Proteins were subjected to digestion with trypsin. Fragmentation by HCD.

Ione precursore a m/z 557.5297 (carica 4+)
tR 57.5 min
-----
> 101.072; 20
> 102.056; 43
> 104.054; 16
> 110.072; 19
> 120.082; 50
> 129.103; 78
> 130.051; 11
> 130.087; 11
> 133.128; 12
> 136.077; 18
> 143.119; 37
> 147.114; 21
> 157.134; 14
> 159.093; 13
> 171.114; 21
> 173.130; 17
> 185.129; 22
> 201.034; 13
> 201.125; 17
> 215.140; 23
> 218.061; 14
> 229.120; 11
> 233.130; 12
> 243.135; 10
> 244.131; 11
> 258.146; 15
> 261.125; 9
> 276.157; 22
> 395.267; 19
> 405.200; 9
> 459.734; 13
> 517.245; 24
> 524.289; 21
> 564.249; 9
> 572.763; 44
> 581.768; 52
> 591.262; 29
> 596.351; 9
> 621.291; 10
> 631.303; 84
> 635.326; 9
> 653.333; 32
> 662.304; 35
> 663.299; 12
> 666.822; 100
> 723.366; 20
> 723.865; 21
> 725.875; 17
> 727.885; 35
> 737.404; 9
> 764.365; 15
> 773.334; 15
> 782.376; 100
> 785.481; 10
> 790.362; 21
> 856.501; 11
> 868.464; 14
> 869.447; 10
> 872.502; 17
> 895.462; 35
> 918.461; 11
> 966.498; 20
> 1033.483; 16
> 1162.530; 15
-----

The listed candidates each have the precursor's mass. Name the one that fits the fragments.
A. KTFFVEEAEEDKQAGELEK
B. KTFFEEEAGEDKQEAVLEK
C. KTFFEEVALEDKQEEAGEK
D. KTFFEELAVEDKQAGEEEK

Option D.

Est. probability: 99%
Peak assignments: y(1) 147.114 | y(2) 276.157 | y(3) 405.200 | y(5) 591.262 | y(6) 662.304 | y(7) 790.362 | y(8) 918.461 | y(8)^2 459.734 | y(9) 1033.483 | y(9)^2 517.245 | y(10) 1162.530 | y(10)^2 581.768 | y(11)^2 631.303 | y(12)^2 666.822 | y(13)^2 723.366 | b(4) 524.289 | b(5) 653.333 | b(6) 782.376 | b(7) 895.462 | b(8) 966.498 | y(1)-18 129.103 | y(1)-17 130.087 | y(2)-18 258.146 | y(7)-17 773.334 | y(10)-18^2 572.763 | b(5)-18 635.326 | b(6)-18 764.365 | internal-AV-28 143.119 | internal-LA-28 157.134 | internal-AV 171.114 | internal-LA 185.129 | internal-VE-28 201.125 | internal-EL-28 215.140 | internal-VE 229.120 | internal-EL 243.135 | internal-DK 244.131 | imm. Q 101.072 | imm. E 102.056 | imm. F 120.082 | y(13)^2 M+1 723.865